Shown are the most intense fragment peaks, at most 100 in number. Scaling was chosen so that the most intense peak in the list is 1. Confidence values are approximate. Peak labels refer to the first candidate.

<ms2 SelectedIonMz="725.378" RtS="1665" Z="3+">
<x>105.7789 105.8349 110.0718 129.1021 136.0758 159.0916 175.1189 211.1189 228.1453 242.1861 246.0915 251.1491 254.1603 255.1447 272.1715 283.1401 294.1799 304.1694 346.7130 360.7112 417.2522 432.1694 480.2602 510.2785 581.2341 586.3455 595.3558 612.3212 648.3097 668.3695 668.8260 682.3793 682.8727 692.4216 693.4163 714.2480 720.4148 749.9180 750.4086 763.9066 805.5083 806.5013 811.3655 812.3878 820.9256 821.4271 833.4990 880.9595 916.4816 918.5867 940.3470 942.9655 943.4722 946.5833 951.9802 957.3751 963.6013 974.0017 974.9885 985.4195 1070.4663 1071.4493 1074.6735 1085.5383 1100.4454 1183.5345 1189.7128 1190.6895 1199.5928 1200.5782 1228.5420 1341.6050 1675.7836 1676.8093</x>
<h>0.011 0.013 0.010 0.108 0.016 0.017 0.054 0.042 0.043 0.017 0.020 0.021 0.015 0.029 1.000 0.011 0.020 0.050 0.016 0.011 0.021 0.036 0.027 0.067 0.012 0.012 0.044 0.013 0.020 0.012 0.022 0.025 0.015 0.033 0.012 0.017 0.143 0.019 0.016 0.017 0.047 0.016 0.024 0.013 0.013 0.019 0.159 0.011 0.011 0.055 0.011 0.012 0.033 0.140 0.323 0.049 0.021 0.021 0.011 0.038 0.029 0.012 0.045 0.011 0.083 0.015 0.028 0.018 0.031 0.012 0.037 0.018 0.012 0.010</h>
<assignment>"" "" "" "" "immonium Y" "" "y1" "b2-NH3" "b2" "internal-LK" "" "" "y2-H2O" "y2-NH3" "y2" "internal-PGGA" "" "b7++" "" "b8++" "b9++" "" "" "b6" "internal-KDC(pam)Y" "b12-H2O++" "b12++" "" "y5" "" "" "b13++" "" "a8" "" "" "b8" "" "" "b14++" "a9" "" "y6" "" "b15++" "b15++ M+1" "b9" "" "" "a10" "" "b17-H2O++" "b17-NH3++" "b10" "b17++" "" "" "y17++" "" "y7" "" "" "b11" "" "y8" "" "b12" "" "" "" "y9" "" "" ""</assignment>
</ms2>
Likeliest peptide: ARPGGAPILLKDC(pam)YNFDPR
Posterior probability: 90%
Mods: propionamide on C13
Chemical formula: C97H152N28O27S
Matched intensity: 79%
Backbone bonds with an ion: 13 of 18
Protein match: beta-N-acetylhexosaminidase (Amuc_1032, B2UQX3)
Protein positions: 389-407
Species: Akkermansia muciniphila
Order taken from the database: A1-R2, P3-A6, F16-D17

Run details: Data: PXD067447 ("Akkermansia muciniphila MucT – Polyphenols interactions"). This one is from Akkermansia muciniphila ATCC BAA-835. The digesting enzyme was trypsin. Run on Orbitrap Exploris 480, fragmented with HCD.